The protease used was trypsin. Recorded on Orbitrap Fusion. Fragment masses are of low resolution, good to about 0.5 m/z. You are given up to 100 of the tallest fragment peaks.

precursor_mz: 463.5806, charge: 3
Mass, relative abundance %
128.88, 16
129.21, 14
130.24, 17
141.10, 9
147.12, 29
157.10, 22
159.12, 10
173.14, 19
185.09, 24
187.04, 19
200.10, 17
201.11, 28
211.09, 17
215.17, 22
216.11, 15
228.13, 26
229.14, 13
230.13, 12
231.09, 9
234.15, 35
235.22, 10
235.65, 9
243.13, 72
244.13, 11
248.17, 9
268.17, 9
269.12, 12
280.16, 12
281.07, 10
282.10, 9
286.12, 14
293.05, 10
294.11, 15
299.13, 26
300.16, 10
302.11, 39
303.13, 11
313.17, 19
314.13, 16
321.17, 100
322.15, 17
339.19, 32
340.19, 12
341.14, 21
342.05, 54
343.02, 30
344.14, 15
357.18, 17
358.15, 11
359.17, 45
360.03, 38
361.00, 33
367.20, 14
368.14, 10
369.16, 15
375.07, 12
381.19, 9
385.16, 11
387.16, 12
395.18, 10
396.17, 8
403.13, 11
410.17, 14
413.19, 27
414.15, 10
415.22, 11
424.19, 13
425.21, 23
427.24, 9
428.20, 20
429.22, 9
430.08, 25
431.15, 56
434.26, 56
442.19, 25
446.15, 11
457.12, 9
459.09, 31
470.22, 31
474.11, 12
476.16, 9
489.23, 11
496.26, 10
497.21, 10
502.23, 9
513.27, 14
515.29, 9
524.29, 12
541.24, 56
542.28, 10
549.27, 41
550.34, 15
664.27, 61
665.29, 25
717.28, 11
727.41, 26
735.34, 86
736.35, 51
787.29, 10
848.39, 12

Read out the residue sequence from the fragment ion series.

Since the precursor at m/z 463.5806 has charge 3+, its neutral mass is 1387.720 Da.

y ladder, read from the C-terminal end, beginning with water plus a proton (19.018):
y1 147.12: +128.10 = K/Q
y2 234.15: +87.03 = S
y3 321.17: +87.02 = S
y4 434.26: +113.09 = L/I
y5 549.27: +115.01 = D
y6 664.27: +115.00 = D
y7 735.34: +71.07 = A
y8 848.39: +113.05 = L/I
From the final y ion to the full peptide (MH+): 540.34 = a stretch that the mass alone does not identify

b series (read from the N-terminus; start 1.007, a proton):
b2 243.13: +242.12 = possibly E + L/I, or K/Q + N
b3 342.05: +98.92 = V
b4 470.22: +128.17 = K/Q
b5 541.24: +71.02 = A

Putting the steps together: {242.12}V(K/Q)ALADDLSS(K/Q). This is not a full sequence. Each L may be isoleucine.

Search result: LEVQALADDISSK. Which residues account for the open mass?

Gap 242.12 -> LE (242.127)
The whole peptide comes to 1387.719 Da, against 1387.720 measured.

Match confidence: almost certain
Peak identities: y1 at 147.12, y2 at 234.15, y3 at 321.17, y4 at 434.26, y5 at 549.27, y6 at 664.27, y7 at 735.34, y8 at 848.39, b2 at 243.13, b3 at 342.05, b4 at 470.22, b5 at 541.24, a2 at 215.17, y10^2+ or b5-NH3 at 524.29, b5 isotope at 542.28, y5 isotope at 550.34, y6 isotope at 665.29, y7 isotope at 736.35